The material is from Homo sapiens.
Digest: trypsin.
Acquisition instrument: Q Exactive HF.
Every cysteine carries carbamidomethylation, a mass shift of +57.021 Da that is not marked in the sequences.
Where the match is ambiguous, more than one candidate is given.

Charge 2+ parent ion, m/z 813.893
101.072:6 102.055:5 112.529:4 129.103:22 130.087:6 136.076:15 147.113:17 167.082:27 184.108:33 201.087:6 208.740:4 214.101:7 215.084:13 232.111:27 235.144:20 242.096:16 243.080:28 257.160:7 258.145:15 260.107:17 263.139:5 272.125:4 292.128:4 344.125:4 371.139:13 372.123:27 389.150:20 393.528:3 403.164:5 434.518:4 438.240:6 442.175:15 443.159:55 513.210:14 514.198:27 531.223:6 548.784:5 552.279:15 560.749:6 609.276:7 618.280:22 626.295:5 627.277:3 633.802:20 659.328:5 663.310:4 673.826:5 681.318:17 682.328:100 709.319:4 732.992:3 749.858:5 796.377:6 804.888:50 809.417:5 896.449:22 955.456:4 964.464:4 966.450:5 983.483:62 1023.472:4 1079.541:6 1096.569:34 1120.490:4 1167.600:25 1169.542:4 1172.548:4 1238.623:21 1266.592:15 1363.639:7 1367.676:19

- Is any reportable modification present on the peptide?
  No, there is none to report.

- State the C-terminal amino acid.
  Lysine [K].

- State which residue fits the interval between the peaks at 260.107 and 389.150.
  The residue matching the gap of 129.043 is glutamate (E), residue mass 129.043.

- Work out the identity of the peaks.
  - 147.113: y1 +K
- 438.240: y3 +YQ
- 552.279: y4 +N
- 681.318: y5 +E
- 809.417: y6 +K
- 896.449: y7 +S
- 983.483: y8 +S
- 1096.569: y9 +L
- 548.784: y9^2
- 1167.600: y10 +A
- 1238.623: y11 +A
- 1367.676: y12 +E
- 749.858: y13^2 +M
- 260.107: b2 +QM
- 389.150: b3 +E
- 531.223: b5 +AA
- 129.103: y1-H2O
- 130.087: y1-NH3
- 257.160: y2-H2O
- 258.145: y2-NH3
- 663.310: y5-H2O
- 966.450: y8-NH3
- 1079.541: y9-NH3
- 242.096: b2-H2O
- 243.080: b2-NH3
- 371.139: b3-H2O
- 372.123: b3-NH3
- 442.175: b4-H2O
- 443.159: b4-NH3
- 513.210: b5-H2O
- 514.198: b5-NH3
- 626.295: b6-H2O
- 627.277: b6-NH3
- 101.072: a1
- 232.111: a2
- 804.888: p-H2O^2
- 201.087: int EA
- 272.125: int EAA
- 292.128: int YQ
- 403.164: int MEAA
- 102.055: immonium E
- 136.076: immonium Y

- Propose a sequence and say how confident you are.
  1. QMEAALSSKENYQK [confident, 99%]

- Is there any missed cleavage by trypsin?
  Yes; the enzyme missed 1, after K9.

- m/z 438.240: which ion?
  Peak at m/z 438.240, assigned y3: the last 3 residues (YQK), charge 1+.